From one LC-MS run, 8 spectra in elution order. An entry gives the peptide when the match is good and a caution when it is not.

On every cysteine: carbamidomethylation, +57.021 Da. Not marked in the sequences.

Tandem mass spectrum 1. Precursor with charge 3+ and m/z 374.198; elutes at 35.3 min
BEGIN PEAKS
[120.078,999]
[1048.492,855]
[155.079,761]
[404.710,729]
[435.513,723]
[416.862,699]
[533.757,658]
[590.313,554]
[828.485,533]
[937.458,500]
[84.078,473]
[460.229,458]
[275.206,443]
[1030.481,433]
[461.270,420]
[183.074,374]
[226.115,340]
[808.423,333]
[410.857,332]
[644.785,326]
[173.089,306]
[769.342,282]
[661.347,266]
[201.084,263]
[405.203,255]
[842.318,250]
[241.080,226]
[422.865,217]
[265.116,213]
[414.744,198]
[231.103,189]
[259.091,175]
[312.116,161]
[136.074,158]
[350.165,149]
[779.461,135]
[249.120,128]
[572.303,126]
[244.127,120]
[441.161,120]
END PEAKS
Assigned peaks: 136.07 is imm Y | 244.13 is y4-NH3++ | 265.12 is a2 | 414.74 is y7++ | 828.49 is y7
Best hit: YEPVKEEVK, 60%

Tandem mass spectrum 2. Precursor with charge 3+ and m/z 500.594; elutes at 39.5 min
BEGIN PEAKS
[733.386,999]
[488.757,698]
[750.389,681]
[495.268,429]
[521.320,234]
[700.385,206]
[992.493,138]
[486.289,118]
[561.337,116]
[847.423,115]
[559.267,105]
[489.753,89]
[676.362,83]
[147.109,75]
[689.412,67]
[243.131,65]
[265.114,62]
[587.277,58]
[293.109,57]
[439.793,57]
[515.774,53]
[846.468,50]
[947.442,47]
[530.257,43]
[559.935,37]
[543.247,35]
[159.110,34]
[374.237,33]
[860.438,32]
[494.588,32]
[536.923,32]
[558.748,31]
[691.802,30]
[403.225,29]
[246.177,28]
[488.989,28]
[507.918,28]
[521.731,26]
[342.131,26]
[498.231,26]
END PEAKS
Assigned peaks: 494.59 is precursor-H2O+++ | 587.28 is y5 | 750.39 is precursor++
Best hit: KVLEDAGVTPDEAR, 60% or GERYMLKYSPQK, 5%
Another sequence also explains some of the peaks.

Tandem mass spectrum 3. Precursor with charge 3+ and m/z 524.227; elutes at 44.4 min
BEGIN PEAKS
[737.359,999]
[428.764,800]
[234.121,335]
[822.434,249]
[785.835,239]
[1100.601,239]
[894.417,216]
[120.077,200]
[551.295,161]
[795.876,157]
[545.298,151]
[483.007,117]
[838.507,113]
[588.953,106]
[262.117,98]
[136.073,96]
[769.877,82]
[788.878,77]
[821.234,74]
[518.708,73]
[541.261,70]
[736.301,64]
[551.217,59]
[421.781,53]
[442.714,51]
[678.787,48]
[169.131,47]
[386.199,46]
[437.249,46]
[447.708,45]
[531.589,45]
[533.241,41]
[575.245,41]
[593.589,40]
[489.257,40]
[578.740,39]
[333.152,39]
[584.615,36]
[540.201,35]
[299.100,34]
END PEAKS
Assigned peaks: 136.07 is imm Y | 551.22 is y4 | 578.74 is y9++ | 678.79 is y11++ | 736.30 is b7 | 785.84 is precursor++
Best hit: VDEAASYFHCTDR, 90%
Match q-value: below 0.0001
Source protein: Dihydroneopterin aldolase (mptD, A0A1N5V1M6)
Residues: 2-14

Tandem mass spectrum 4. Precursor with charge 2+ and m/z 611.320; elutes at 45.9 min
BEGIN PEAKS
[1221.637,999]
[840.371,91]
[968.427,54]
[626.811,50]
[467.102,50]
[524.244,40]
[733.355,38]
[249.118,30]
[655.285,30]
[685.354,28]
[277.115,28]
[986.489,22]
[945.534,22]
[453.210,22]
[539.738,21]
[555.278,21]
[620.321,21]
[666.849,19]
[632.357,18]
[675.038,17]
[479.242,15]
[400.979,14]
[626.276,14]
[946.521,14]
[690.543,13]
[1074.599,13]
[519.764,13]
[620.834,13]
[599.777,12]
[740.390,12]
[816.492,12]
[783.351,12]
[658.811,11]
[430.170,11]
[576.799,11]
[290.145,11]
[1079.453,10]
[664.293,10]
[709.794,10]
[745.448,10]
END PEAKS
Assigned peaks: 277.12 is b2 | 632.36 is y5 | 745.45 is y6 | 816.49 is y7 | 945.53 is y8 | 1221.64 is precursor
Best hit: FEEALKDIEK, 90%
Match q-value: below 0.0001
Source protein: TPR repeats containing protein (CPM_0283, A0A1N5SQM0)
Residues: 170-179

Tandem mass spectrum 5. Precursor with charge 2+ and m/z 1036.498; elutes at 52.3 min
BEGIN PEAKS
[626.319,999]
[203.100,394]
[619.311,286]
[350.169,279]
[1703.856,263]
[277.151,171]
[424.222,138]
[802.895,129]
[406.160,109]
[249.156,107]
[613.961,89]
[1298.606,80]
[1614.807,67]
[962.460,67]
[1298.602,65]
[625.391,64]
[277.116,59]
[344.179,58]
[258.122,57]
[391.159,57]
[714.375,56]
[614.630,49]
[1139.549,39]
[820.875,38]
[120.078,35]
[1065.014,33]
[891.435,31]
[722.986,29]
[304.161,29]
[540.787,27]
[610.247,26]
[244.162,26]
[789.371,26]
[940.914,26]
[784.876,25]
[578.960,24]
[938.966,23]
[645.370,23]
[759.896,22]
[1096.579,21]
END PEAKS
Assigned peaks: 304.16 is y2 | 1298.60 is y12
Best hit: GNSLSTTIPNNPTGDLEGER, 60%

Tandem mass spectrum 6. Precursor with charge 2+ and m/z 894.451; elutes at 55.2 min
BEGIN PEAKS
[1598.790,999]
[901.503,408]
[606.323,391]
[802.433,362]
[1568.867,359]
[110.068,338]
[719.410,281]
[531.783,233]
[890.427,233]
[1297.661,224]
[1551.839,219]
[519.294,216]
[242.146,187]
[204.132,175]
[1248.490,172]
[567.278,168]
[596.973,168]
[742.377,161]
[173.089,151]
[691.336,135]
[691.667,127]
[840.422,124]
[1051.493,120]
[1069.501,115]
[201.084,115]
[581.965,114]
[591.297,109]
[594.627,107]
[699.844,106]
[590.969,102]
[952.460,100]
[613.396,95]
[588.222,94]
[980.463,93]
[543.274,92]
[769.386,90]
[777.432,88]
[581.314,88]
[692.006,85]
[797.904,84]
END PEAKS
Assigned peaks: 519.29 is y5 | 606.32 is y6 | 719.41 is y7 | 1051.49 is b10-H2O | 1069.50 is b10
Best hit: MIHGTIDETAISPFAGK, 90%
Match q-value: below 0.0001
Source protein: DNA-directed RNA polymerase subunit Rpo1N (rpo1N, A0A1R4A8L9)
Residues: 614-630

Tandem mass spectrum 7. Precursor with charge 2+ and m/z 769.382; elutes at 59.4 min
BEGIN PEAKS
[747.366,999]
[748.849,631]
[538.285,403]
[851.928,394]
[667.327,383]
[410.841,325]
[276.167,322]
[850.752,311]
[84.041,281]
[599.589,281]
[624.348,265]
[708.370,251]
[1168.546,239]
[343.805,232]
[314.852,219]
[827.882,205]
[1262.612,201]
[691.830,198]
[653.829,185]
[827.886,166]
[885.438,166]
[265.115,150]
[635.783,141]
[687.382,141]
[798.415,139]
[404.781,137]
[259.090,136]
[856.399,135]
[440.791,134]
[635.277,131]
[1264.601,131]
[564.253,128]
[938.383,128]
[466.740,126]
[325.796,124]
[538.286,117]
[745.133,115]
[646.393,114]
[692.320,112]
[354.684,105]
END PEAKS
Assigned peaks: 276.17 is b2 | 354.68 is b6++ | 538.29 is y4 | 667.33 is y5 | 708.37 is b6 | 1262.61 is y10
Best hit: FKVFADYEEYVK, 90%
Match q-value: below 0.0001
Source protein: Glycogen phosphorylase, muscle form (PYGM, P00489)
Residues: 772-783

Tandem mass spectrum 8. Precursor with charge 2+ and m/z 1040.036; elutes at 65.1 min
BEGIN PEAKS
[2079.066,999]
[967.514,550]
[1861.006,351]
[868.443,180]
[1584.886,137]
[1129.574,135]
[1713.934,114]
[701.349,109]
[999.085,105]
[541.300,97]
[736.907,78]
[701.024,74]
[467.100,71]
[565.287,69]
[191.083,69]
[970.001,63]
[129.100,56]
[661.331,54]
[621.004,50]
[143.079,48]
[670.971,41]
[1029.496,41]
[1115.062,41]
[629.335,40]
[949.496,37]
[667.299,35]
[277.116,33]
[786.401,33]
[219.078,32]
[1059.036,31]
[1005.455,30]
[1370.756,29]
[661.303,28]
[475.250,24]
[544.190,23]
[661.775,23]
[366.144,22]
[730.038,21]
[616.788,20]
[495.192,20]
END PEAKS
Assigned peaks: 191.08 is a2 | 219.08 is b2 | 366.14 is b3 | 495.19 is b4 | 544.19 is int PEDSD | 565.29 is y10++ | 629.34 is y11++ | 1129.57 is y10 | 1370.76 is y12 | 1584.89 is y14 | 1713.93 is y15 | 1861.01 is y16 | 2079.07 is precursor
Best hit: SMFELTIKPEDSDIVLNK, 90%
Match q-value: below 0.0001
Source protein: Isochorismatase family protein (CPM_0177, A0A1N5SFZ5)
Residues: 88-105

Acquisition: The origin of the sample is Cuniculiplasma divulgatum. Conditions of this sample: strain: S5 (JCM 30642T); material: cells; medium: modified DSMZ medium 88. Enzymatic digestion was performed using trypsin.